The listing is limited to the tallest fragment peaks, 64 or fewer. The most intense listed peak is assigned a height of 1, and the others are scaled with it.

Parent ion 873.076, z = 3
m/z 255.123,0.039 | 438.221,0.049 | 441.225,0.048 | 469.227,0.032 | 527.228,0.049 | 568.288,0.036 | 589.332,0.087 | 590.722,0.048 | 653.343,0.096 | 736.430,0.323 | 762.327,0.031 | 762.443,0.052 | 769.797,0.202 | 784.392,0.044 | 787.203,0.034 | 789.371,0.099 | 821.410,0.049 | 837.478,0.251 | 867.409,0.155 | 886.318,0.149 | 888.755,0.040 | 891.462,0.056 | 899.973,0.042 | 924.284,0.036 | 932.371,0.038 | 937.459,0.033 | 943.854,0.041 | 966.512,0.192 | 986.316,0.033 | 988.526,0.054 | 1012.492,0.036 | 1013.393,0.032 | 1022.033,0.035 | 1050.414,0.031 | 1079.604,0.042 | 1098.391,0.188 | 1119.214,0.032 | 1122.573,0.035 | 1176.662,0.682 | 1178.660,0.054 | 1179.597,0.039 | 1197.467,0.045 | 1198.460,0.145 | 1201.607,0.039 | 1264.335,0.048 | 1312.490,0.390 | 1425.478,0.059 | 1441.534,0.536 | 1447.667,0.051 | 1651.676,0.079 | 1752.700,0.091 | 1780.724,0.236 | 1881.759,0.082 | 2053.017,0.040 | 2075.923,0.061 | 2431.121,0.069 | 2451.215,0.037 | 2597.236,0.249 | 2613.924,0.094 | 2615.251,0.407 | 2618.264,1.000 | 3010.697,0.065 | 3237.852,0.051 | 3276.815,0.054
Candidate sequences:
* LM[+15.9949]EHEDDPDVDEPLETPLSHILG [90%]
Chemical formula: C112H173N27O43S
Monoisotopic mass: 2616.1901 Da
Share of listed intensity explained: 48%
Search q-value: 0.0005
Neutral mass: 2616.206 Da
Matched peaks:
m/z 255.123,0.039 "?" | 438.221,0.049 "?" | 441.225,0.048 "internal PLET" | 469.227,0.032 "internal EPLE" | 527.228,0.049 "b4" | 568.288,0.036 "?" | 589.332,0.087 "?" | 590.722,0.048 "?" | 653.343,0.096 "?" | 736.430,0.323 "y7" | 762.327,0.031 "?" | 762.443,0.052 "?" | 769.797,0.202 "b13^2+" | 784.392,0.044 "?" | 787.203,0.034 "?" | 789.371,0.099 "?" | 821.410,0.049 "?" | 837.478,0.251 "y8" | 867.409,0.155 "?" | 886.318,0.149 "b7" | 888.755,0.040 "?" | 891.462,0.056 "?" | 899.973,0.042 "?" | 924.284,0.036 "?" | 932.371,0.038 "b16-H2O^2+" | 937.459,0.033 "?" | 943.854,0.041 "?" | 966.512,0.192 "y9" | 986.316,0.033 "?" | 988.526,0.054 "?" | 1012.492,0.036 "?" | 1013.393,0.032 "?" | 1022.033,0.035 "?" | 1050.414,0.031 "?" | 1079.604,0.042 "y10" | 1098.391,0.188 "b9" | 1119.214,0.032 "?" | 1122.573,0.035 "?" | 1176.662,0.682 "y11" | 1178.660,0.054 "?" | 1179.597,0.039 "?" | 1197.467,0.045 "b10" | 1198.460,0.145 "?" | 1201.607,0.039 "?" | 1264.335,0.048 "?" | 1312.490,0.390 "b11" | 1425.478,0.059 "?" | 1441.534,0.536 "b12" | 1447.667,0.051 "?" | 1651.676,0.079 "b14" | 1752.700,0.091 "a15" | 1780.724,0.236 "b15" | 1881.759,0.082 "b16" | 2053.017,0.040 "?" | 2075.923,0.061 "?" | 2431.121,0.069 "?" | 2451.215,0.037 "?" | 2597.236,0.249 "?" | 2613.924,0.094 "?" | 2615.251,0.407 "?" | 2618.264,1.000 "?" | 3010.697,0.065 "?" | 3237.852,0.051 "?" | 3276.815,0.054 "?"

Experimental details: In terms of species, the sample is from Rattus norvegicus. Recorded for this sample: material: striatal slice releasate; extract: C18 microbead capture. The peptides under study were measured in the absence of a protease digestion step. Acquisition instrument: timsTOF Pro 2.